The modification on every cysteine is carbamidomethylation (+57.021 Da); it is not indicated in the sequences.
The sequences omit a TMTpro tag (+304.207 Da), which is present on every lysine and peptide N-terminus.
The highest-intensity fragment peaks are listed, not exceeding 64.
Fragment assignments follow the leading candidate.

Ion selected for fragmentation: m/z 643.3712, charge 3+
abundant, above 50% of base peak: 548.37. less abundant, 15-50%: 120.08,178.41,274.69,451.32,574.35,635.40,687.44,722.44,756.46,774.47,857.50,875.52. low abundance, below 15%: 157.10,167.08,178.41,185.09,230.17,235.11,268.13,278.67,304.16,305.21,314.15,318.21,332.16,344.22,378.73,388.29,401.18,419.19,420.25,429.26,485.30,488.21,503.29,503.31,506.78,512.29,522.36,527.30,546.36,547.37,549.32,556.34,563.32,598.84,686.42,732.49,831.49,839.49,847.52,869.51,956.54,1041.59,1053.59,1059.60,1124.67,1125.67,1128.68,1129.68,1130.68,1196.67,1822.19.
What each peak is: 120.08 immonium F; 157.10 int(PS-CO); 167.08 int(PS-H2O); 185.09 int(PS); 235.11 int(SF); 274.69 y2^2; 305.21 intact tag; 314.15 int(PSF-H2O); 318.21 y3^2; 332.16 int(PSF); 419.19 int(PSFS); 451.32 y1; 485.30 b2-H2O; 503.31 b2; 527.30 y7^2; 546.36 a3; 548.37 y2; 556.34 b3-H2O; 574.35 b3; 635.40 y3; 687.44 b4; 722.44 y4; 756.46 b5-H2O; 774.47 b5; 847.52 a6; 857.50 b6-H2O; 869.51 y5; 875.52 b6; 956.54 y6; 1041.59 b8-H2O; 1053.59 y7; 1059.60 b8
Suggested sequence: PTALSTPSFSSPK (confidence 0.99)
Modifications: only the fixed ones
Elemental formula: C75[13C]14H144N16[15N]4O26
Calculated mass: 1927.0912 Da
Precursor error: +0.3 ppm
Matched intensity: 74%
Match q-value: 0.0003
Order not fixed by the main ion series: P1-T2

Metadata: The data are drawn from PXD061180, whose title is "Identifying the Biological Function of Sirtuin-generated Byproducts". Sample source (organism): Homo sapiens. The sample: strain: HCT116; material: cell lysate; extract: soluble fraction after 48-58 °C heat gradient; multiplexed treatments: water control, O-acetyl-ADP-ribose, ADP-ribose, nicotinamide, NAD, AMP (1 mM each). Proteins were cut into peptides with trypsin. The instrument in this experiment was Orbitrap Fusion Lumos; ions were fragmented by HCD.